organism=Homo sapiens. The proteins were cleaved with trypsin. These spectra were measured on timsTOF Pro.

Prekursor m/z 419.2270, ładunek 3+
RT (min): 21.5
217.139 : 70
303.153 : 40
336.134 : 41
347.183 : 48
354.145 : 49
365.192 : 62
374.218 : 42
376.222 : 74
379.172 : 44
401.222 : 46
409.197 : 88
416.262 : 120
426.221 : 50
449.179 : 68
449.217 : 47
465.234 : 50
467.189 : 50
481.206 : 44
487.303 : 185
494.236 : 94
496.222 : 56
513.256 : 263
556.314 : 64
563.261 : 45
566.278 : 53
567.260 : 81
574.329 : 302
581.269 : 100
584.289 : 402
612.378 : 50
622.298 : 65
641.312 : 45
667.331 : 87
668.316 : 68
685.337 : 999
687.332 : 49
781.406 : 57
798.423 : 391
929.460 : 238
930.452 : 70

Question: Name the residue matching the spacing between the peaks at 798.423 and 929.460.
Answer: The separation is 131.037, consistent with methionine (M) at residue mass 131.040.

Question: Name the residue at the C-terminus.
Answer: R (arginine).

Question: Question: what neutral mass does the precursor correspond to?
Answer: A neutral mass of 1254.659 Da follows from (m/z − 1.00728) × 3.

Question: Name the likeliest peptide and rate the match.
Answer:
  VAGVMITASHNR - 99%

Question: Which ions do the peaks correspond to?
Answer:
426.221: y3
513.256: y4
584.289: y5
685.337: y6
798.423: y7
929.460: y8
465.234: y8^2
409.197: y3-17
496.222: y4-17
566.278: y5-18
567.260: y5-17
667.331: y6-18
668.316: y6-17
401.222: int(GVMI)

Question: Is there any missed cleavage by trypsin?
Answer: No missed cleavages.

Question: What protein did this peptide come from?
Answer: Glucose 1,6-bisphosphate synthase (PGM2L1, Q6PCE3), residues 167 to 178.

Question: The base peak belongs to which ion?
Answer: That's y6 at m/z 685.337, in other words the last 6 residues (TASHNR), charge 1+.